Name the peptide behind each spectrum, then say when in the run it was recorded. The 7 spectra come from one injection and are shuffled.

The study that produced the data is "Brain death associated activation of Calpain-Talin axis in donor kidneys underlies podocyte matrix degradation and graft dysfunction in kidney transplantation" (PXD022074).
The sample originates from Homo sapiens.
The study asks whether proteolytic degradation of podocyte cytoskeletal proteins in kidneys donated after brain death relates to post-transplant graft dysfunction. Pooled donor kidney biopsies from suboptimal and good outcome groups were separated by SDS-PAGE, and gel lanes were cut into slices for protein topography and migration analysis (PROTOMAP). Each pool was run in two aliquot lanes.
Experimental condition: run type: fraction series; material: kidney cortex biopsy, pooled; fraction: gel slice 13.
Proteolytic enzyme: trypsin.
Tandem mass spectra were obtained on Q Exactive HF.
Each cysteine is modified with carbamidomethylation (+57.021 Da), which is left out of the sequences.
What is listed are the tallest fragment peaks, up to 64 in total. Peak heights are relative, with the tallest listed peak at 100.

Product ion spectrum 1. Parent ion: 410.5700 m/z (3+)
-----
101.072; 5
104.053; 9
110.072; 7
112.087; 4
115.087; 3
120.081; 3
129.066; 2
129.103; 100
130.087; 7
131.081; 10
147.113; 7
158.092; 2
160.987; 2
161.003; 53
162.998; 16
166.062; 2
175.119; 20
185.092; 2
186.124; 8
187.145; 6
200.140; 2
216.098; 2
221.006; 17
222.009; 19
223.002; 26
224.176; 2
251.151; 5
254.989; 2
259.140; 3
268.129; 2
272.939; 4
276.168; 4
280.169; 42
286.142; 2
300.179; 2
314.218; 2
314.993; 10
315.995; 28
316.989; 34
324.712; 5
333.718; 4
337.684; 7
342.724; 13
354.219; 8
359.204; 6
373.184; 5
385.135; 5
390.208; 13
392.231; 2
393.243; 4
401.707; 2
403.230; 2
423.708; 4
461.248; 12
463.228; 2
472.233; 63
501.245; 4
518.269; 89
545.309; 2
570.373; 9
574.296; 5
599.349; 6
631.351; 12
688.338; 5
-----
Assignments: 175.119 -> y1, 276.168 -> y2, 390.208 -> y3, 461.248 -> y4, 518.269 -> y5, 631.351 -> y6, 186.124 -> b2, 314.218 -> b3, 599.349 -> b6, 300.179 -> b6++, 158.092 -> y1-NH3, 259.140 -> y2-NH3, 373.184 -> y3-NH3, 501.245 -> y5-NH3, 401.707 -> y8-NH3++, 268.129 -> PST-H2O internal, 286.142 -> PST internal, 112.087 -> imm R-NH3
Best match: GKKPSTLGANTR - confident
Retention time: 19.2 min

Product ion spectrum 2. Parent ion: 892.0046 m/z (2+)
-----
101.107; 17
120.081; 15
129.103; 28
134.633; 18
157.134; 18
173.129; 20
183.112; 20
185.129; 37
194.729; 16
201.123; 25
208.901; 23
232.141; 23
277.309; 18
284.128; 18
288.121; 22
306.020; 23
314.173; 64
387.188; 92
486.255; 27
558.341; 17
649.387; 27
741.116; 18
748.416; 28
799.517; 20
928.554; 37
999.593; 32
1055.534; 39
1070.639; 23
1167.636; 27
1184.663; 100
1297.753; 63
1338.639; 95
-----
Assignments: 232.141 -> y2, 558.341 -> y5, 799.517 -> y7, 928.554 -> y8, 999.593 -> y9, 1070.639 -> y10, 1184.663 -> y11, 1297.753 -> y12, 649.387 -> y12++, 201.123 -> b2, 387.188 -> b4, 486.255 -> b5, 1167.636 -> y11-NH3, 183.112 -> b2-H2O, 173.129 -> a2, 288.121 -> TAD internal, 101.107 -> imm K
Best match: VTADVINAAEKLQVVGR - confident
Retention time: 51.8 min

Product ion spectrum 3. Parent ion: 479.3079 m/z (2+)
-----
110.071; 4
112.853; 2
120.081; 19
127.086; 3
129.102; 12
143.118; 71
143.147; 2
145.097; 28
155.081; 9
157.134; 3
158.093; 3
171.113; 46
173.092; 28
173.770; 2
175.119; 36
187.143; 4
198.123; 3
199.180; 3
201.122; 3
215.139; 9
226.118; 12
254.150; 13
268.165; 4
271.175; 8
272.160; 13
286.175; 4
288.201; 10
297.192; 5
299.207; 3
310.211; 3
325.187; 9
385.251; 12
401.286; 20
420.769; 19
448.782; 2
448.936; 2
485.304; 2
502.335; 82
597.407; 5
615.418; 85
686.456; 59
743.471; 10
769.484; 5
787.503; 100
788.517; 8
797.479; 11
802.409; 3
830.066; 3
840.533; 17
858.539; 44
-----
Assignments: 175.119 -> y1, 288.201 -> y2, 401.286 -> y3, 502.335 -> y4, 615.418 -> y5, 686.456 -> y6, 787.503 -> y7, 858.539 -> y8, 171.113 -> b2, 272.160 -> b3, 158.093 -> y1-NH3, 271.175 -> y2-NH3, 485.304 -> y4-NH3, 597.407 -> y5-H2O, 299.207 -> y5-H2O++, 385.251 -> y7-H2O++, 840.533 -> y8-H2O, 420.769 -> y8-H2O++, 254.150 -> b3-H2O, 325.187 -> b4-H2O, 143.118 -> a2, 145.097 -> AT-CO internal, 155.081 -> AT-H2O internal, 173.092 -> AT internal, 187.143 -> LT-CO internal, 215.139 -> LT internal, 268.165 -> TAL-H2O internal, 286.175 -> TAL internal
Best match: VATALTLLR - confident
Retention time: 49.4 min

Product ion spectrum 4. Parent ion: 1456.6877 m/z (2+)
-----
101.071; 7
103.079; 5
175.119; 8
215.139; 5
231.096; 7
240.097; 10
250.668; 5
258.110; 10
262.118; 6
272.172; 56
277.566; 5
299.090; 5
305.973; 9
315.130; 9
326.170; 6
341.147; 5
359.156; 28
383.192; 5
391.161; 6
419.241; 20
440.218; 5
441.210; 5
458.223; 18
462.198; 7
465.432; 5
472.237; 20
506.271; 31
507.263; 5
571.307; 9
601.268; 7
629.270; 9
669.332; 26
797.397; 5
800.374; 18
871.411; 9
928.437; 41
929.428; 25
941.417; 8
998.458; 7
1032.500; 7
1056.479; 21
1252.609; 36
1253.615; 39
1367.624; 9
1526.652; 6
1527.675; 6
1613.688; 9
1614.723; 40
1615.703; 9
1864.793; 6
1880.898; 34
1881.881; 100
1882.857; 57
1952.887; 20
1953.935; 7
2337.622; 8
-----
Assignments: 175.119 -> y1, 272.172 -> y2, 419.241 -> y3, 506.271 -> y4, 669.332 -> y5, 800.374 -> y6, 871.411 -> y7, 928.437 -> y8, 1056.479 -> y9, 1252.609 -> y11, 1880.898 -> y17, 215.139 -> b2, 472.237 -> b4, 571.307 -> b5, 1032.500 -> b9, 326.170 -> b3-H2O, 315.130 -> NEA internal, 341.147 -> TEQ-H2O internal, 359.156 -> TEQ internal, 391.161 -> FNE internal, 458.223 -> TEQV internal, 462.198 -> FNEA internal, 629.270 -> PGISCN internal, 101.071 -> imm Q, 1253.615 -> y11 iso1
Best match: LTEQVFNEAPGISCNPVQGAMYSFPR - confident
Retention time: 64.6 min

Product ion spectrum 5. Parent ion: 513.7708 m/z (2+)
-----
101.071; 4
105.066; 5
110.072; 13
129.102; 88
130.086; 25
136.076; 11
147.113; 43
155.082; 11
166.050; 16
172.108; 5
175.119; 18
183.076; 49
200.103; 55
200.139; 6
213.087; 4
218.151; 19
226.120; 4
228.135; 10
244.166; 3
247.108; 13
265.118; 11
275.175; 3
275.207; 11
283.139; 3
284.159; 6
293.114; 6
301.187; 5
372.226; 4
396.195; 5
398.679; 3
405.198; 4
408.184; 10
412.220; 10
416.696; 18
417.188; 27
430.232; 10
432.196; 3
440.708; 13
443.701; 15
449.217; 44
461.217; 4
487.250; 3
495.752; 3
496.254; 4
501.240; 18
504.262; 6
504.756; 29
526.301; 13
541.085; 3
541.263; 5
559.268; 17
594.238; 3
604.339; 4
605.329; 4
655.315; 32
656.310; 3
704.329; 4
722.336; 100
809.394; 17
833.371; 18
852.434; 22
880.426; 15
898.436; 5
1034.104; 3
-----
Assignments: 147.113 -> y1, 218.151 -> y2, 275.175 -> y3, 372.226 -> y4, 526.301 -> y6, 501.240 -> b4, 655.315 -> b6, 809.394 -> b8, 405.198 -> b8++, 880.426 -> b9, 440.708 -> b9++, 129.102 -> y1-H2O, 130.086 -> y1-NH3, 200.139 -> y2-H2O, 412.220 -> y5-NH3, 396.195 -> b8-H2O++, 432.196 -> b9-NH3++, 852.434 -> a9, 504.756 -> p-H2O++, 226.120 -> PGA internal, 283.139 -> GPGA internal, 101.071 -> imm Q
Best match: SQREPGPGAK - confident
Retention time: 19.0 min

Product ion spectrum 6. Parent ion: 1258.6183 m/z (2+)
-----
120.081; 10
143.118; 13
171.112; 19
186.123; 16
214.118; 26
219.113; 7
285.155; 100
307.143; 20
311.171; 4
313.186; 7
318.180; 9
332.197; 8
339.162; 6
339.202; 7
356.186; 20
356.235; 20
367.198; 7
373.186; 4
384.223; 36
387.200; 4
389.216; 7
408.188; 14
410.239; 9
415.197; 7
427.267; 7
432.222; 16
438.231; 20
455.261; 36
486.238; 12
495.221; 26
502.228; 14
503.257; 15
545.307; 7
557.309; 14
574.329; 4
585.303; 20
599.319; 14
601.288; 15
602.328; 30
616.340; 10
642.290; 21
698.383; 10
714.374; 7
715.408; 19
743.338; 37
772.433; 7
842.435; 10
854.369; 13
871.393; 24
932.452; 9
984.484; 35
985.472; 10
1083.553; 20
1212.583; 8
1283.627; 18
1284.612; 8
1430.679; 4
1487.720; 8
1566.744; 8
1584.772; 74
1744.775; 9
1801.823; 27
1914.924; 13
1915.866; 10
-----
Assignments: 307.143 -> y2, 408.188 -> y3, 495.221 -> y4, 642.290 -> y5, 743.338 -> y6, 871.393 -> y7, 984.484 -> y8, 1083.553 -> y9, 1212.583 -> y10, 1283.627 -> y11, 1430.679 -> y12, 1487.720 -> y13, 1584.772 -> y14, 1801.823 -> y16, 1914.924 -> y17, 171.112 -> b2, 285.155 -> b3, 384.223 -> b4, 455.261 -> b5, 602.328 -> b6, 715.408 -> b7, 772.433 -> b8, 932.452 -> b9, 854.369 -> y7-NH3, 1566.744 -> y14-H2O, 367.198 -> b4-NH3, 438.231 -> b5-NH3, 585.303 -> b6-NH3, 698.383 -> b7-NH3, 143.118 -> a2, 427.267 -> a5, 574.329 -> a6, 186.123 -> VN-CO internal, 214.118 -> VN internal, 219.113 -> AF internal, 313.186 -> VNV internal, 318.180 -> VAF internal, 332.197 -> AFL internal, 373.186 -> PGFA internal, 389.216 -> AFLG internal, 432.222 -> NVAF internal, 502.228 -> PGFAE internal, 120.081 -> imm F
Best match: AVNVAFLGCPGFAEVLQTFSTCK - confident
Retention time: 78.3 min

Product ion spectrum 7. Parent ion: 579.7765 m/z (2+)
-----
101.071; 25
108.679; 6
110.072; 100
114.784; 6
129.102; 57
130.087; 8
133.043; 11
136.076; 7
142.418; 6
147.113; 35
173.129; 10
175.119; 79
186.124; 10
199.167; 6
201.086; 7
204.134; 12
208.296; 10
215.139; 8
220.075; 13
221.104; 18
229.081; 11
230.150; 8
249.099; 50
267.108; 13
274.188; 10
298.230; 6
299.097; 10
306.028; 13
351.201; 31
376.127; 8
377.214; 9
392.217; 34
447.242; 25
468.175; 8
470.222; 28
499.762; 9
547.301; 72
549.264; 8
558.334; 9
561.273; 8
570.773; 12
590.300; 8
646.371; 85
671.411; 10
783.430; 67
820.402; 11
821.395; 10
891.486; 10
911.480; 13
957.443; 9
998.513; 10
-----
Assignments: 175.119 -> y1, 274.188 -> y2, 547.301 -> y4, 646.371 -> y5, 783.430 -> y6, 392.217 -> y6++, 911.480 -> y7, 998.513 -> y8, 499.762 -> y8++, 376.127 -> b3, 133.043 -> a1, 220.075 -> a2, 570.773 -> p-H2O++, 101.071 -> imm Q, 110.072 -> imm H
Best match: CSQHVCLVR - confident
Retention time: 25.7 min